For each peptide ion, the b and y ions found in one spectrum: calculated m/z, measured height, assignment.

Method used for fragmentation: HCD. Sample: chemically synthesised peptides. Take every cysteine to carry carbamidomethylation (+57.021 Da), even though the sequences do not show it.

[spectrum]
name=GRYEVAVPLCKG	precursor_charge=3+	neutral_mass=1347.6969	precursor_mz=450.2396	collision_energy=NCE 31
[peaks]
m_z=204.134 rel=10 id=y2 | m_z=214.130 rel=2 id=b2 | m_z=287.655 rel=39 id=y5 2+ | m_z=303.156 rel=2 id=b5 2+ | m_z=338.674 rel=2 id=b6 2+ |
m_z=364.165 rel=36 id=y3 | m_z=377.193 rel=2 id=b3 | m_z=477.249 rel=17 id=y4 | m_z=506.236 rel=23 id=b4 | m_z=574.302 rel=61 id=y5 |
m_z=605.304 rel=34 id=b5 | m_z=673.370 rel=2 id=y6 | m_z=676.341 rel=100 id=b6 | m_z=775.410 rel=12 id=b7

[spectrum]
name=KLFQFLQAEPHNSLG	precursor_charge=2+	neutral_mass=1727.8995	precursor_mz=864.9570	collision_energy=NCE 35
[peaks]
m_z=189.123 rel=6 id=y2 | m_z=242.186 rel=19 id=b2 | m_z=389.255 rel=10 id=b3 | m_z=390.198 rel=6 id=y4 | m_z=453.266 rel=2 id=b7 2+ |
m_z=517.313 rel=7 id=b4 | m_z=527.257 rel=22 id=y5 | m_z=624.310 rel=100 id=y6 | m_z=664.382 rel=11 id=b5 | m_z=670.362 rel=16 id=b11 2+ |
m_z=727.383 rel=18 id=b12 2+ | m_z=753.353 rel=6 id=y7 | m_z=770.899 rel=11 id=b13 2+ | m_z=777.466 rel=14 id=b6 | m_z=824.390 rel=12 id=y8 |
m_z=905.524 rel=12 id=b7 | m_z=952.448 rel=6 id=y9 | m_z=976.561 rel=14 id=b8 | m_z=1065.532 rel=12 id=y10 | m_z=1105.604 rel=33 id=b9 |
m_z=1202.657 rel=5 id=b10 | m_z=1212.601 rel=12 id=y11

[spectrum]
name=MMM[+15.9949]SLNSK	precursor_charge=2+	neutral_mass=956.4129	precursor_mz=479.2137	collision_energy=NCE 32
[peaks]
m_z=147.113 rel=18 id=y1 | m_z=234.145 rel=20 id=y2 | m_z=263.088 rel=24 id=b2 | m_z=348.188 rel=36 id=y3 | m_z=410.124 rel=5 id=b3 |
m_z=413.694 rel=27 id=y7 2+ | m_z=461.272 rel=18 id=y4 | m_z=548.304 rel=67 id=y5 | m_z=695.339 rel=100 id=y6 | m_z=826.380 rel=53 id=y7

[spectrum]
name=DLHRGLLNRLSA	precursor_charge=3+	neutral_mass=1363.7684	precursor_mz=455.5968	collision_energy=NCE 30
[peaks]
m_z=177.087 rel=3 id=y2 | m_z=229.118 rel=4 id=b2 | m_z=261.643 rel=2 id=b4 2+ | m_z=290.154 rel=3 id=b5 2+ | m_z=346.696 rel=5 id=b6 2+ |
m_z=366.177 rel=8 id=b3 | m_z=403.238 rel=3 id=b7 2+ | m_z=446.272 rel=1 id=y4 | m_z=500.307 rel=31 id=y9 2+ | m_z=538.310 rel=3 id=b9 2+ |
m_z=560.315 rel=22 id=y5 | m_z=568.836 rel=100 id=y10 2+ | m_z=579.300 rel=1 id=b5 | m_z=594.852 rel=1 id=b10 2+ | m_z=625.378 rel=3 id=y11 2+ |
m_z=638.368 rel=2 id=b11 2+ | m_z=673.399 rel=11 id=y6 | m_z=692.384 rel=4 id=b6 | m_z=843.505 rel=3 id=y8

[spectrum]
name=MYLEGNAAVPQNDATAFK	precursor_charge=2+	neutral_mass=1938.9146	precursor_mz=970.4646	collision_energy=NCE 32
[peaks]
m_z=147.113 rel=5 id=y1 | m_z=294.181 rel=5 id=y2 | m_z=295.111 rel=25 id=b2 | m_z=365.218 rel=5 id=y3 | m_z=408.195 rel=7 id=b3 |
m_z=466.266 rel=8 id=y4 | m_z=496.246 rel=2 id=y9 2+ | m_z=537.303 rel=7 id=y5 | m_z=594.259 rel=2 id=b5 | m_z=652.330 rel=4 id=y6 |
m_z=766.373 rel=7 id=y7 | m_z=779.339 rel=3 id=b7 | m_z=850.376 rel=3 id=b8 | m_z=894.432 rel=4 id=y8 | m_z=991.484 rel=100 id=y9 |
m_z=1090.553 rel=16 id=y10 | m_z=1161.590 rel=12 id=y11 | m_z=1232.627 rel=5 id=y12 | m_z=1346.670 rel=2 id=y13 | m_z=1403.691 rel=4 id=y14 |
m_z=1532.734 rel=3 id=y15

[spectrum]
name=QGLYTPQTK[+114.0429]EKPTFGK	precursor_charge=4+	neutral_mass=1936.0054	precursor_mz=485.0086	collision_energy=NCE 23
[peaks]
m_z=147.113 rel=1 id=y1 | m_z=275.155 rel=4 id=y5 2+ | m_z=299.171 rel=6 id=b3 | m_z=383.880 rel=3 id=y9 3+ | m_z=403.724 rel=1 id=y7 2+ |
m_z=458.917 rel=100 id=y11 3+ | m_z=462.235 rel=11 id=b4 | m_z=492.600 rel=27 id=y12 3+ | m_z=524.793 rel=6 id=y8 2+ | m_z=546.954 rel=6 id=y13 3+ |
m_z=549.303 rel=5 id=y5 | m_z=563.282 rel=10 id=b5 | m_z=575.317 rel=45 id=y9 2+ | m_z=603.656 rel=2 id=y15 3+ | m_z=639.346 rel=13 id=y10 2+ |
m_z=687.872 rel=81 id=y11 2+ | m_z=738.396 rel=6 id=y12 2+ | m_z=819.928 rel=3 id=y13 2+

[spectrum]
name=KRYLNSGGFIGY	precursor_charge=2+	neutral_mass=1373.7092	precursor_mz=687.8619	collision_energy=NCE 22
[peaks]
m_z=182.081 rel=12 id=y1 | m_z=239.103 rel=18 id=y2 | m_z=352.187 rel=12 id=y3 | m_z=512.272 rel=35 id=b9 2+ | m_z=568.814 rel=100 id=b10 2+ |
m_z=597.325 rel=41 id=b11 2+ | m_z=1023.537 rel=29 id=b9 | m_z=1136.621 rel=12 id=b10

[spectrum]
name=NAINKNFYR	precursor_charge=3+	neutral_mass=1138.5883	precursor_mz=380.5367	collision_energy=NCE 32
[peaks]
m_z=175.119 rel=51 id=y1 | m_z=186.087 rel=17 id=b2 | m_z=299.171 rel=4 id=b3 | m_z=338.182 rel=69 id=y2 | m_z=364.198 rel=20 id=y5 2+ |
m_z=413.214 rel=19 id=b4 | m_z=421.219 rel=36 id=y6 2+ | m_z=477.761 rel=4 id=y7 2+ | m_z=483.246 rel=6 id=b8 2+ | m_z=485.251 rel=77 id=y3 |
m_z=513.280 rel=4 id=y8 2+ | m_z=599.294 rel=100 id=y4 | m_z=727.389 rel=31 id=y5 | m_z=841.432 rel=33 id=y6

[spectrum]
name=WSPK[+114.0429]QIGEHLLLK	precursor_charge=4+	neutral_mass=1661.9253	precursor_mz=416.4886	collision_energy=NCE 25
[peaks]
m_z=147.113 rel=24 id=y1 | m_z=260.197 rel=13 id=y2 | m_z=274.119 rel=27 id=b2 | m_z=307.158 rel=28 id=b4 2+ | m_z=308.196 rel=2 id=y8 3+ |
m_z=312.216 rel=17 id=y5 2+ | m_z=371.188 rel=11 id=b5 2+ | m_z=373.281 rel=11 id=y3 | m_z=405.248 rel=96 id=y7 2+ | m_z=431.594 rel=3 id=y10 3+ |
m_z=461.790 rel=89 id=y8 2+ | m_z=463.945 rel=100 id=y11 3+ | m_z=486.365 rel=11 id=y4 | m_z=492.956 rel=40 id=y12 3+ | m_z=525.819 rel=11 id=y9 2+ |
m_z=613.309 rel=9 id=b4 | m_z=623.424 rel=14 id=y5 | m_z=741.368 rel=8 id=b5 | m_z=809.488 rel=33 id=y7

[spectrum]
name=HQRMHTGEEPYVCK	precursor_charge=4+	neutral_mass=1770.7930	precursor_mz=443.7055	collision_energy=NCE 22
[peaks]
m_z=136.075 rel=9 id=Imm-Y | m_z=147.113 rel=4 id=y1 | m_z=203.610 rel=2 id=y3 2+ | m_z=266.125 rel=1 id=b2 | m_z=283.470 rel=1 id=b7 3+ |
m_z=307.143 rel=15 id=y2 | m_z=326.484 rel=8 id=b8 3+ | m_z=333.668 rel=49 id=y5 2+ | m_z=345.666 rel=2 id=b5 2+ | m_z=369.498 rel=24 id=b9 3+ |
m_z=396.190 rel=5 id=b6 2+ | m_z=401.849 rel=15 id=b10 3+ | m_z=406.212 rel=38 id=y3 | m_z=424.701 rel=6 id=b7 2+ | m_z=489.222 rel=41 id=b8 2+ |
m_z=553.266 rel=2 id=b4 | m_z=553.743 rel=100 id=b9 2+ | m_z=569.275 rel=23 id=y4 | m_z=602.270 rel=15 id=b10 2+ | m_z=666.328 rel=25 id=y5 |
m_z=683.802 rel=4 id=b11 2+ | m_z=690.325 rel=1 id=b5

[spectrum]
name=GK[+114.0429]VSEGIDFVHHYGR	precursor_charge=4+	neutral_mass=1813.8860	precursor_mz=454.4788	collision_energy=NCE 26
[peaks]
m_z=175.119 rel=3 id=y1 | m_z=232.140 rel=4 id=y2 | m_z=243.637 rel=3 id=b4 2+ | m_z=300.167 rel=14 id=b2 | m_z=308.158 rel=2 id=b5 2+ |
m_z=335.164 rel=12 id=y5 2+ | m_z=344.167 rel=3 id=y8 3+ | m_z=381.861 rel=2 id=y9 3+ | m_z=384.699 rel=7 id=y6 2+ | m_z=395.204 rel=8 id=y3 |
m_z=399.235 rel=19 id=b3 | m_z=400.868 rel=4 id=y10 3+ | m_z=458.233 rel=21 id=y7 2+ | m_z=472.893 rel=3 id=y12 3+ | m_z=486.267 rel=9 id=b4 |
m_z=515.746 rel=100 id=y8 2+ | m_z=532.263 rel=16 id=y4 | m_z=572.288 rel=13 id=y9 2+ | m_z=600.799 rel=79 id=y10 2+ | m_z=615.310 rel=5 id=b5 |
m_z=665.320 rel=25 id=y11 2+ | m_z=669.322 rel=17 id=y5 | m_z=672.331 rel=27 id=b6 | m_z=708.836 rel=24 id=y12 2+ | m_z=758.371 rel=3 id=y13 2+ |
m_z=768.390 rel=3 id=y6 | m_z=915.458 rel=3 id=y7 | m_z=1030.485 rel=2 id=y8

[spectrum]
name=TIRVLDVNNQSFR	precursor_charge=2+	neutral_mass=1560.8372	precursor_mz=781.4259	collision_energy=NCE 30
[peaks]
m_z=175.119 rel=19 id=y1 | m_z=215.139 rel=8 id=b2 | m_z=322.187 rel=2 id=y2 | m_z=371.240 rel=15 id=b3 | m_z=409.219 rel=4 id=y3 |
m_z=470.309 rel=3 id=b4 | m_z=537.278 rel=2 id=y4 | m_z=583.393 rel=6 id=b5 | m_z=674.360 rel=7 id=y11 2+ | m_z=698.420 rel=97 id=b6 |
m_z=730.902 rel=3 id=y12 2+ | m_z=765.364 rel=8 id=y6 | m_z=797.488 rel=7 id=b7 | m_z=864.432 rel=100 id=y7 | m_z=911.531 rel=6 id=b8 |
m_z=979.459 rel=17 id=y8 | m_z=1025.574 rel=3 id=b9 | m_z=1092.543 rel=17 id=y9 | m_z=1153.632 rel=6 id=b10 | m_z=1191.612 rel=21 id=y10 |
m_z=1240.664 rel=7 id=b11 | m_z=1387.733 rel=9 id=b12

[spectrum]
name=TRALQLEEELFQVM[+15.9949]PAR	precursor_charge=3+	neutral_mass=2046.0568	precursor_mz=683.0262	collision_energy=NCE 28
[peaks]
m_z=165.100 rel=6 id=b3 2+ | m_z=175.119 rel=14 id=y1 | m_z=245.626 rel=2 id=y4 2+ | m_z=258.156 rel=4 id=b2 | m_z=285.672 rel=4 id=b5 2+ |
m_z=295.160 rel=5 id=y5 2+ | m_z=329.193 rel=2 id=b3 | m_z=342.214 rel=5 id=b6 2+ | m_z=343.209 rel=87 id=y3 | m_z=359.189 rel=6 id=y6 2+ |
m_z=406.735 rel=11 id=b7 2+ | m_z=432.723 rel=22 id=y7 2+ | m_z=442.277 rel=11 id=b4 | m_z=471.256 rel=18 id=b8 2+ | m_z=489.266 rel=4 id=y8 2+ |
m_z=490.244 rel=71 id=y4 | m_z=535.777 rel=40 id=b9 2+ | m_z=570.336 rel=34 id=b5 | m_z=589.313 rel=91 id=y5 | m_z=592.320 rel=18 id=b10 2+ |
m_z=665.854 rel=7 id=b11 2+ | m_z=683.420 rel=36 id=b6 | m_z=717.371 rel=84 id=y6 | m_z=729.883 rel=9 id=b12 2+ | m_z=779.417 rel=8 id=b13 2+ |
m_z=812.462 rel=42 id=b7 | m_z=864.440 rel=100 id=y7 | m_z=941.505 rel=35 id=b8 | m_z=977.524 rel=19 id=y8 | m_z=1070.548 rel=98 id=b9 |
m_z=1106.566 rel=8 id=y9 | m_z=1183.632 rel=56 id=b10 | m_z=1235.609 rel=5 id=y10 | m_z=1330.700 rel=16 id=b11 | m_z=1458.759 rel=6 id=b12